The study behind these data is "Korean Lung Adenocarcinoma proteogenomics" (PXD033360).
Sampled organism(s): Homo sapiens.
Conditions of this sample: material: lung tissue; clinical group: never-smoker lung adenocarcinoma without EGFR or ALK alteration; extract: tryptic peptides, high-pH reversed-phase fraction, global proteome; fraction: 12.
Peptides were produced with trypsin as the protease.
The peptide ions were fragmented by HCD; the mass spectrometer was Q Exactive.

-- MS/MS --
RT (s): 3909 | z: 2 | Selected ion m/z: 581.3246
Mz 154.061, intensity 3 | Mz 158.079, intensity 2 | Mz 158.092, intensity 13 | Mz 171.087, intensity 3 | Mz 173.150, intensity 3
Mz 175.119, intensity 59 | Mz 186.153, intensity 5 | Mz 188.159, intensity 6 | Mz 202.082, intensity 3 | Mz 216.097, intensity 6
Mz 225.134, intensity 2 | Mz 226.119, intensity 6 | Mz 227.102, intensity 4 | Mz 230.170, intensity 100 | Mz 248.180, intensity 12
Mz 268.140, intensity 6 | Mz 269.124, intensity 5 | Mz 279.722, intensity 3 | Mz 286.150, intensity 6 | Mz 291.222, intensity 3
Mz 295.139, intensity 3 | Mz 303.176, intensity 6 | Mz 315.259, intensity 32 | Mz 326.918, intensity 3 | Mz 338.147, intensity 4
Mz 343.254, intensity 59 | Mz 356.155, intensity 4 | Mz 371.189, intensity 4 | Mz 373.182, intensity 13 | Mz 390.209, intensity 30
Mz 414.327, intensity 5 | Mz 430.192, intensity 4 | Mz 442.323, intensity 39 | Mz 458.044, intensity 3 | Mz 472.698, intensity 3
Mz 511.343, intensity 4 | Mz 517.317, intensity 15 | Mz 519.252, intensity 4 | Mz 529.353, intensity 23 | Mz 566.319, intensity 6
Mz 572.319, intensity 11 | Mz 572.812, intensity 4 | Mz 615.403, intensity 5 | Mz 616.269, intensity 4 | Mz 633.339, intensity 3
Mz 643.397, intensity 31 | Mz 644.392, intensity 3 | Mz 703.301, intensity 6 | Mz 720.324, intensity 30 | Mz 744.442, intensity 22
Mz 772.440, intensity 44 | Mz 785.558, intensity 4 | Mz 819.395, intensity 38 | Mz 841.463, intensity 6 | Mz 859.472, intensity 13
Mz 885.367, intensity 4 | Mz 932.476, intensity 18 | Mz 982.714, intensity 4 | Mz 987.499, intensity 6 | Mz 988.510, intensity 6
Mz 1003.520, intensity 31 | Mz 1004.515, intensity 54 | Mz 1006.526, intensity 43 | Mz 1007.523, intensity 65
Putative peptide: [TMT6plex]-LVSNESQR [99%]
Precursor error: -0.5 ppm; Backbone bonds with an ion: 7 of 7; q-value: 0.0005; Species: Homo sapiens; Observed mass: 1160.635 Da; Order not shown by the fragments: none
Peak identities: [(175.119, "y1"), (303.176, "y2"), (390.209, "y3"), (519.252, "y4"), (720.324, "y6"), (819.395, "y7"), (343.254, "b1"), (442.323, "b2"), (529.353, "b3"), (643.397, "b4"), (772.440, "b5"), (859.472, "b6"), (158.092, "y1-NH3"), (286.150, "y2-NH3"), (373.182, "y3-NH3"), (616.269, "y5-NH3"), (703.301, "y6-NH3"), (511.343, "b3-H2O"), (841.463, "b6-H2O"), (315.259, "a1"), (414.327, "a2"), (615.403, "a4"), (744.442, "a5"), (572.319, "parent-H2O^2+"), (572.812, "parent-NH3^2+"), (202.082, "int(SN)"), (216.097, "int(SQ)"), (430.192, "int(VSNE)"), (230.170, "whole tag")]